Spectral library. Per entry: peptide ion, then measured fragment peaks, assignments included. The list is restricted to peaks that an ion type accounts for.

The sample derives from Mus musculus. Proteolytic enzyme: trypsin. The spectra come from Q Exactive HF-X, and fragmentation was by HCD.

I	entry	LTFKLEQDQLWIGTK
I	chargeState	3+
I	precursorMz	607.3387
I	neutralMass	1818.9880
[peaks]
1) 101.07/202 Q immonium
2) 102.06/233 E immonium
3) 120.08/370 F immonium
4) 129.10/999 y1-H2O
5) 130.09/121 y1-NH3
6) 147.11/272 y1
7) 159.09/287 W immonium
8) 187.14/540 a2
9) 215.14/447 b2
10) 305.18/466 y3
11) 418.27/349 y4
12) 490.31/109 b4
13) 604.35/601 y5
14) 717.43/380 y6
15) 729.91/130 y12²⁺
16) 803.44/278 y13²⁺
17) 828.46/136 y7-NH3
18) 845.49/158 y7
19) 853.96/161 y14²⁺
20) 960.52/167 y8
21) 1217.62/108 y10
22) 1330.71/124 y11
//
Posterior probability: 99%

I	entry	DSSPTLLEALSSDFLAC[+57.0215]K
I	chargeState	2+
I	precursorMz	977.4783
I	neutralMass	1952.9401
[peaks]
1) 120.08/258 F immonium
2) 129.10/108 y1-H2O
3) 147.11/184 y1
4) 181.10/162 internal PT-H2O
5) 185.06/128 b2-H2O
6) 199.11/251 internal PT
7) 294.18/248 internal PTL-H2O
8) 307.14/380 y2
9) 312.19/267 internal PTL
10) 373.17/111 internal SSPT
11) 378.18/455 y3
12) 425.28/141 internal PTLL
13) 470.19/222 b5-H2O
14) 488.20/155 b5
15) 491.27/231 y4
16) 554.32/194 internal PTLLE
17) 583.27/355 b6-H2O
18) 601.28/187 b6
19) 638.33/284 y5
20) 714.36/169 b7
21) 832.93/189 y15²⁺
22) 840.39/546 y7
23) 914.45/134 b9
24) 927.43/999 y8
25) 1040.51/571 y9
26) 1111.55/634 y10
27) 1240.59/918 y11
28) 1353.68/622 y12
//
Posterior probability: 99%